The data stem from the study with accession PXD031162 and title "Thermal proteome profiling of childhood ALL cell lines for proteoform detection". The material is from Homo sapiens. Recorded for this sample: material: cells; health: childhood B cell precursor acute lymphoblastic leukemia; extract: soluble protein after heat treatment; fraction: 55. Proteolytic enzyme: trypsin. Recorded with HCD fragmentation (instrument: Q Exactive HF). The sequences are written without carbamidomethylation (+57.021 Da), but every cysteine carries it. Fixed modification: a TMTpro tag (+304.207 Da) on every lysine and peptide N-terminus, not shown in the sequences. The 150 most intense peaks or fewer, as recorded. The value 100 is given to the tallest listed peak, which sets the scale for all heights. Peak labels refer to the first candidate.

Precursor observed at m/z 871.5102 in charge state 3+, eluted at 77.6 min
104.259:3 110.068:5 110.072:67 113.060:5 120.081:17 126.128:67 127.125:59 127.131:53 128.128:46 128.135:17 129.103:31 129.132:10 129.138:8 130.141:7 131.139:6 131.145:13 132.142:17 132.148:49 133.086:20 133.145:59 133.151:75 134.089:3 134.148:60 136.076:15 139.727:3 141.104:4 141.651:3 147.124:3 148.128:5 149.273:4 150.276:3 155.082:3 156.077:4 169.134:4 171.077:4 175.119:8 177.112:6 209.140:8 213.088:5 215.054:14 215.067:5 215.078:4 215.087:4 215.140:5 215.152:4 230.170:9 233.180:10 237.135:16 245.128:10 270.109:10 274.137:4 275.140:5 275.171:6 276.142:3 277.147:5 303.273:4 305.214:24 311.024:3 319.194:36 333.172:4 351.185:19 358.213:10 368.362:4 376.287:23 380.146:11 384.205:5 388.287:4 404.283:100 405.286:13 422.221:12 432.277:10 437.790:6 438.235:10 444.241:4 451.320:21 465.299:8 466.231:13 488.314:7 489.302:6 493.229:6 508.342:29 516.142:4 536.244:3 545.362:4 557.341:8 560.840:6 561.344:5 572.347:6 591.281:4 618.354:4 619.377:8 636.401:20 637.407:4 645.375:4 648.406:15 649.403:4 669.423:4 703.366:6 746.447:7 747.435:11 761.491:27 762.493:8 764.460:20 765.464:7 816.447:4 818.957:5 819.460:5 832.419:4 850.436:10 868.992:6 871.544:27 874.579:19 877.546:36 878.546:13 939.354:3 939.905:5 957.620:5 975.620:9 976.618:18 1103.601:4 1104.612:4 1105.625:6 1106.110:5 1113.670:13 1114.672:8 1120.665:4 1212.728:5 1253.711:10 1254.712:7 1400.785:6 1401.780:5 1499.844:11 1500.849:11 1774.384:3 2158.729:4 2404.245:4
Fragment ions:
y1 +K	451.320
y2 +G	508.342
y3 +Q	636.401
y4 +Q	764.460
y5 +I	877.546
y6 +V	976.618
y7 +H	1113.670
y7 2+	557.341
y8 +V	1212.728
b1 +V	404.283
b3 +PF	648.406
b4 +I	761.491
b5 +L	874.579
b6 +T	975.620
b8 +YD	1253.711
b9 +F	1400.785
b10 +V	1499.844
b11 2+ +H	818.957
y3-NH3	619.377
y4-H2O	746.447
y4-NH3	747.435
b6-H2O	957.620
b7-H2O	1120.665
a1	376.287
internal-VH-CO	209.140
internal-LT	215.140
internal-VH	237.135
internal-PF	245.128
internal-PFI	358.213
internal-TYD	380.146
internal-FVH	384.205
internal-LTYD	493.229
internal-PFILT	572.347
Imm-H	110.072
Imm-F	120.081
Imm-Y	136.076
intact tag	305.214
reporter ion	126.128
reporter ion	127.125
reporter ion	127.131
reporter ion	128.128
reporter ion	128.135
reporter ion	129.132
reporter ion	129.138
reporter ion	130.141
reporter ion	131.139
reporter ion	131.145
reporter ion	132.142
reporter ion	132.148
reporter ion	133.145
reporter ion	133.151
reporter ion	134.148
b1 iso1	405.286
y3 iso1	637.407
b4 iso1	762.493
y4 iso1	765.464
b11 2+ iso1	819.460
y5 iso1	878.546
y7 iso1	1114.672
b8 iso1	1254.712
b9 iso1	1401.780
b10 iso1	1500.849
Interpretation: VPFILTYDFVHVIQQGK (very strong, 99%)
Calculated monoisotopic mass: 2611.5023 Da | Intensity explained: 72% | Cleavages seen: 14 of 16 | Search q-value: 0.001 | Source protein: Phosphatidylinositol 4,5-bisphosphate 3-kinase catalytic subunit delta isoform (PIK3CD, O00329) | Species: Homo sapiens | Precursor neutral mass: 2611.509 Da | Residues whose order the peaks leave open: P2-F3, Y7-D8